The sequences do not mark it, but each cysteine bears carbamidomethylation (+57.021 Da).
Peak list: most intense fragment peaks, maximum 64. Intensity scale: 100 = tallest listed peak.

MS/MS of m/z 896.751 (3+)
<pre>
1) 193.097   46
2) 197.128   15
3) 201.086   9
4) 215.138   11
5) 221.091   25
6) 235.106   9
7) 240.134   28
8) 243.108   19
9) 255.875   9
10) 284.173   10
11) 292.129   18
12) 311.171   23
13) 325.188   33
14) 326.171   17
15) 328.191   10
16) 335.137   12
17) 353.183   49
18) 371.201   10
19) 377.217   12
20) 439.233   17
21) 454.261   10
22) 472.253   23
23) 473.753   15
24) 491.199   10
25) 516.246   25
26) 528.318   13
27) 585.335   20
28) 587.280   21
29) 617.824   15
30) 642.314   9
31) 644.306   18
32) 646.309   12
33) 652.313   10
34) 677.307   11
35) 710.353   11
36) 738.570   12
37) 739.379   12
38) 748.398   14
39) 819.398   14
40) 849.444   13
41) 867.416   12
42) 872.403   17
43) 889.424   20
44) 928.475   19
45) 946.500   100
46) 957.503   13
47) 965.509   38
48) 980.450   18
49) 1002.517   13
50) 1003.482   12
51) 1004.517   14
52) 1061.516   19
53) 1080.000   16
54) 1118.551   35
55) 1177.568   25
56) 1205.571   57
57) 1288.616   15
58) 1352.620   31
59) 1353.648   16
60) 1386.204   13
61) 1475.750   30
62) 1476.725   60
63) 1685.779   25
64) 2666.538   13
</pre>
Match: GYNPVNQMVGYIM(+15.99)SGDPTYITSHK [very strong]
Molecular formula: C118H178N30O38S2
Calculated monoisotopic mass: 2687.2360 Da
Explained intensity: 44%
Backbone bonds with an ion: 14 of 23
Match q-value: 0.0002
From protein: Uncharacterized protein (ANACAC_01783, B0MDZ0)
Location: 33-56
Protein's organism: Anaerostipes caccae
Stretches of unproven order: G1-Y2, P4-V9, G10-I12, H23-K24
Peaks accounted for:
<pre>
1) 193.097   46 (a2)
2) 197.128   15 (unknown)
3) 201.086   9 (unknown)
4) 215.138   11 (unknown)
5) 221.091   25 (b2)
6) 235.106   9 (unknown)
7) 240.134   28 (unknown)
8) 243.108   19 (unknown)
9) 255.875   9 (unknown)
10) 284.173   10 (y2)
11) 292.129   18 (unknown)
12) 311.171   23 (int NPV)
13) 325.188   33 (unknown)
14) 326.171   17 (unknown)
15) 328.191   10 (unknown)
16) 335.137   12 (b3)
17) 353.183   49 (unknown)
18) 371.201   10 (y3)
19) 377.217   12 (unknown)
20) 439.233   17 (int PVNQ)
21) 454.261   10 (unknown)
22) 472.253   23 (y4)
23) 473.753   15 (y8++)
24) 491.199   10 (unknown)
25) 516.246   25 (unknown)
26) 528.318   13 (unknown)
27) 585.335   20 (y5)
28) 587.280   21 (unknown)
29) 617.824   15 (unknown)
30) 642.314   9 (unknown)
31) 644.306   18 (unknown)
32) 646.309   12 (unknown)
33) 652.313   10 (unknown)
34) 677.307   11 (unknown)
35) 710.353   11 (unknown)
36) 738.570   12 (unknown)
37) 739.379   12 (unknown)
38) 748.398   14 (y6)
39) 819.398   14 (unknown)
40) 849.444   13 (y7)
41) 867.416   12 (unknown)
42) 872.403   17 (unknown)
43) 889.424   20 (unknown)
44) 928.475   19 (y8-H2O)
45) 946.500   100 (y8)
46) 957.503   13 (unknown)
47) 965.509   38 (unknown)
48) 980.450   18 (unknown)
49) 1002.517   13 (unknown)
50) 1003.482   12 (b9)
51) 1004.517   14 (unknown)
52) 1061.516   19 (y9)
53) 1080.000   16 (unknown)
54) 1118.551   35 (y10)
55) 1177.568   25 (y21++)
56) 1205.571   57 (y11)
57) 1288.616   15 (y12-CH4SO)
58) 1352.620   31 (y12)
59) 1353.648   16 (unknown)
60) 1386.204   13 (unknown)
61) 1475.750   30 (unknown)
62) 1476.725   60 (unknown)
63) 1685.779   25 (y15)
64) 2666.538   13 (unknown)
</pre>

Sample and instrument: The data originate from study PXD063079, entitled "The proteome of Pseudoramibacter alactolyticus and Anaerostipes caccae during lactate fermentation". Species in the dataset: Anaerostipes caccae and Pseudoramibacter alactolyticus. Mid-exponential cell pellets lysed by bead beating in deoxycholate/B-PER, TCA precipitation, reduction/alkylation, trypsin digestion, C18 tip cleanup; label-free nanoLC-MS/MS on Q Exactive, C18, positive mode, Top10 DDA. Conditions of this sample: material: cells; time: mid-exponential phase. Protein digestion was performed with trypsin. MS2 spectra: HCD, acquired on Q Exactive.